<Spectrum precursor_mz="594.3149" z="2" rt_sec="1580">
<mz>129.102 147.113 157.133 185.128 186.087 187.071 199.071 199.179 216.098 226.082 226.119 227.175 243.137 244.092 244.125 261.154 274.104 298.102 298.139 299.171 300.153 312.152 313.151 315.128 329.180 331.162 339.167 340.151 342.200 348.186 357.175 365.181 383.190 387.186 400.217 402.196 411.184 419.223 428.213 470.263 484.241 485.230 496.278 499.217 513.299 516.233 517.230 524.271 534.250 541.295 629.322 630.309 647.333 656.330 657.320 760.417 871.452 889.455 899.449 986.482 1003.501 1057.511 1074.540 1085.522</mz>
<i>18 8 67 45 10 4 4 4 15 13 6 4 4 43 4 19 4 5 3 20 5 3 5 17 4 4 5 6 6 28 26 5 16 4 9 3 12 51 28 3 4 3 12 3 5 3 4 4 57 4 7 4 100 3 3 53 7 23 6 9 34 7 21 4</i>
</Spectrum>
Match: LANEIIDASNK - 0.99
Chemical formula: C50H86N14O19; Theoretical neutral mass: 1186.6194 Da; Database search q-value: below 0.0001; Measured neutral mass: 1186.615 Da; Stretches of unproven order: none
Assigned peaks: 129.10 is y1-H2O+, 147.11 is y1+, 157.13 is a2+, 185.13 is b2+, 186.09 is AN internal, 187.07 is DA internal, 199.18 is II-CO internal, 216.10 is NE-CO internal, 226.08 is NE-H2O internal, 227.18 is II internal, 244.09 is NE internal, 244.13 is y2-NH3+, 261.15 is y2+, 274.10 is DAS internal, 299.17 is b3+, 300.15 is IDA internal, 315.13 is ANE internal, 331.16 is y3-NH3+, 339.17 is NEI-H2O internal, 342.20 is IID internal, 348.19 is y3+, 357.18 is NEI internal, 387.19 is IDAS internal, 400.22 is a4+, 402.20 is y4-NH3+, 411.18 is b4-NH3+, 419.22 is y4+, 428.21 is b4+, 513.30 is a5+, 524.27 is b5-NH3+, 534.25 is y5+, 541.30 is b5+, 629.32 is y6-H2O+, 630.31 is y6-NH3+, 647.33 is y6+, 760.42 is y7+, 871.45 is y8-H2O+, 889.46 is y8+, 986.48 is y9-NH3+, 1003.50 is y9+, 1057.51 is y10-NH3+, 1074.54 is y10+

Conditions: Proteins were proteolysed with trypsin. Run on Orbitrap Exploris 480, fragmented with HCD.